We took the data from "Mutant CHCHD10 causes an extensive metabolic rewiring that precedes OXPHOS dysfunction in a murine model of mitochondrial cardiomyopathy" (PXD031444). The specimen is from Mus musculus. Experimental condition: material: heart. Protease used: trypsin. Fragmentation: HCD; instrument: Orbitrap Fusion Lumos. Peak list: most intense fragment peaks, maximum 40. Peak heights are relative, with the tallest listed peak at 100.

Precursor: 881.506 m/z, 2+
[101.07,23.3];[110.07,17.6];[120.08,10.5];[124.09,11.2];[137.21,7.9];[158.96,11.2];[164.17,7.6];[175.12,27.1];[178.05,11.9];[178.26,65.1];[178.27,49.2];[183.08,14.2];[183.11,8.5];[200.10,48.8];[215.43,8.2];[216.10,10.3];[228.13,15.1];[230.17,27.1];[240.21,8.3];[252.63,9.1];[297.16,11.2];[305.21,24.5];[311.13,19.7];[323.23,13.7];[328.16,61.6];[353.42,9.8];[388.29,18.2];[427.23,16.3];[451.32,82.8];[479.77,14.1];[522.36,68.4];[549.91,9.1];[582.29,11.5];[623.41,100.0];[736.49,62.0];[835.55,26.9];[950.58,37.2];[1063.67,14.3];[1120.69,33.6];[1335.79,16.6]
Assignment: AQQVSQGLDVLTAK[TMTpro]
Posterior probability: 99%
Molecular formula: C70[13C]7H133N19[15N]2O25
Monoisotopic mass: 1760.9957 Da
Share of listed intensity explained: 65%
Backbone bonds with an ion: 11 of 13
Source protein: Vinculin (Vcl, Q64727)
Position in protein: 353-366
Precursor neutral mass: 1760.997 Da
Order not fixed by the main ion series: A1-Q2, S5-Q6
Peak assignments:
- Q immonium, 101.07
- b2-NH3, 183.08
- b2, 200.10
- internal SQ, 216.10
- internal QV, 228.13
- whole tag, 305.21
- b3-NH3, 311.13
- b3, 328.16
- b4, 427.23
- y1, 451.32
- y2, 522.36
- y3, 623.41
- y4, 736.49
- y5, 835.55
- y6, 950.58
- y7, 1063.67
- y8, 1120.69
- y10, 1335.79